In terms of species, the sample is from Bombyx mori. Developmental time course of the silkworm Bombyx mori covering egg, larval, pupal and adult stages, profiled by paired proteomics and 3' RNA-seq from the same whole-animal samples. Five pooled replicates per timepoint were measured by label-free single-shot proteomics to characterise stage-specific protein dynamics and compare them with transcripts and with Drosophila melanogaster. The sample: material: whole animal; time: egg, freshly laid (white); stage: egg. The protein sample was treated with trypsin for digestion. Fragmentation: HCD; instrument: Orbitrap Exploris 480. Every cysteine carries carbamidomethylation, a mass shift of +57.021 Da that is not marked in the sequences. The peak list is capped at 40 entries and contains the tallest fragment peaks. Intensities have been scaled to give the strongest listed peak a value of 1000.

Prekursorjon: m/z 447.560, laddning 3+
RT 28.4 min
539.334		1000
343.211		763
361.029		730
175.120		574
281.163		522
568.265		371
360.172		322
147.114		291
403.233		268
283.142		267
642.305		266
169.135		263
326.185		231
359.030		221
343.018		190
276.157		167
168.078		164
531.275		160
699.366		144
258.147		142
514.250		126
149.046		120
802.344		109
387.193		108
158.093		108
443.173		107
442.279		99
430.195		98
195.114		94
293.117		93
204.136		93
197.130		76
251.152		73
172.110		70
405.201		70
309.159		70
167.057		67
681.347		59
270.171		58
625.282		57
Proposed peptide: KACPGQCPVPAR
Certainty: 99%
Modifications: only the fixed ones; Calculated mass: 1339.6489 Da; Cleavages seen: 7 of 11; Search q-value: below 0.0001; Observed mass: 1339.658 Da
Explained peaks:
158.09	y1-NH3
169.14	internal PV-CO
172.11	y3^2+
175.12	y1
197.13	internal PV
270.17	y5^2+
283.14	internal PGQ
326.19	y3-NH3
343.21	y3
360.17	b3
442.28	y4
443.17	internal CPGQ
514.25	b5
539.33	y5
625.28	b6-NH3
642.31	b6
699.37	y6
802.34	b7